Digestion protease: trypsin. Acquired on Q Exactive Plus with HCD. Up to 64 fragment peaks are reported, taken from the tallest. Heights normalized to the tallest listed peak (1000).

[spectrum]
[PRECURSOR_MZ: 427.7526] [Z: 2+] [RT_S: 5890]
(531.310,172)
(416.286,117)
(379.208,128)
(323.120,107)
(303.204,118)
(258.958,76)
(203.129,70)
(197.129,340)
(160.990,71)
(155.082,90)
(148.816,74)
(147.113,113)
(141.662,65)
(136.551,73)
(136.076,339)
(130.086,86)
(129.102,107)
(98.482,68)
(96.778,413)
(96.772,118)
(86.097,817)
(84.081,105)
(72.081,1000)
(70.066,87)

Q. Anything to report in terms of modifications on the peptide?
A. Affirmative: cyclisation to pyroglutamate on the N-terminus.

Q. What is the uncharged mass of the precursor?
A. In daltons, 853.491, from (m/z − 1.00728) × 2.

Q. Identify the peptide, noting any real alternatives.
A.
  (pyro)-QLVDLGVK [0.99]

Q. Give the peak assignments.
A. 72.081 = imm V, 86.097 = imm L/I, 197.129 = a2, 531.310 = y5, 303.204 = y3, 416.286 = y4, 147.113 = y1, 129.102 = y1-H2O, 84.081 = imm K-NH3, 130.086 = y1-NH3

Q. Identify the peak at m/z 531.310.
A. The peak at m/z 531.310 is y5: the last 5 residues (DLGVK), charge 1+.

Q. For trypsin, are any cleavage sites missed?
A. No missed sites.